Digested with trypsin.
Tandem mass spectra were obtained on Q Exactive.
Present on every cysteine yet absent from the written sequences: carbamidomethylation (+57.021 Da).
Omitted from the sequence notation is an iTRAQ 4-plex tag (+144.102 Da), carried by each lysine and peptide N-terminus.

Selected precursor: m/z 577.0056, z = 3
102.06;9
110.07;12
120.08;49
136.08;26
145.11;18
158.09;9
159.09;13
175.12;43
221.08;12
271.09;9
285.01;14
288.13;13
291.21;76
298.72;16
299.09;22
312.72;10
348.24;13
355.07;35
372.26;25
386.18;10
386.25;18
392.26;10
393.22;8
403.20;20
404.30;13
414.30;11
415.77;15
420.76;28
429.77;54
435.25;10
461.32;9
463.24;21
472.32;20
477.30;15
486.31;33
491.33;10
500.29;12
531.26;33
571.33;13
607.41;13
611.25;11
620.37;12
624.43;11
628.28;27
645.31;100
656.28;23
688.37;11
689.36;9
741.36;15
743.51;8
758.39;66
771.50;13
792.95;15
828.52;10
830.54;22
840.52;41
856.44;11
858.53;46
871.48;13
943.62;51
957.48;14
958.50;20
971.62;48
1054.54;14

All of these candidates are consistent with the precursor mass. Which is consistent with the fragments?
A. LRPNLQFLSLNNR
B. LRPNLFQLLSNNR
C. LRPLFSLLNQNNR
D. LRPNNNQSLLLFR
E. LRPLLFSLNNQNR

C
Matched b and y ions by option: 3 for A, 3 for B, 16 for C, 2 for D and 9 for E.

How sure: 0.99
Peaks accounted for: 120.08: immonium F | 145.11: intact tag | 158.09: y1-NH3 | 175.12: y1 | 312.72: b4 2+ | 386.18: y3-NH3 | 386.25: b5 2+ | 403.20: y3 | 414.30: b2 | 420.76: b6-H2O 2+ | 429.77: b6 2+ | 477.30: b7-H2O 2+ | 486.31: b7 2+ | 531.26: y4 | 571.33: parent-NH3 3+ | 607.41: b4-NH3 | 624.43: b4 | 628.28: y5-NH3 | 645.31: y5 | 741.36: y6-NH3 | 743.51: a5 | 758.39: y6 | 771.50: b5 | 830.54: a6 | 840.52: b6-H2O | 858.53: b6 | 871.48: y7 | 943.62: a7 | 958.50: y8 | 971.62: b7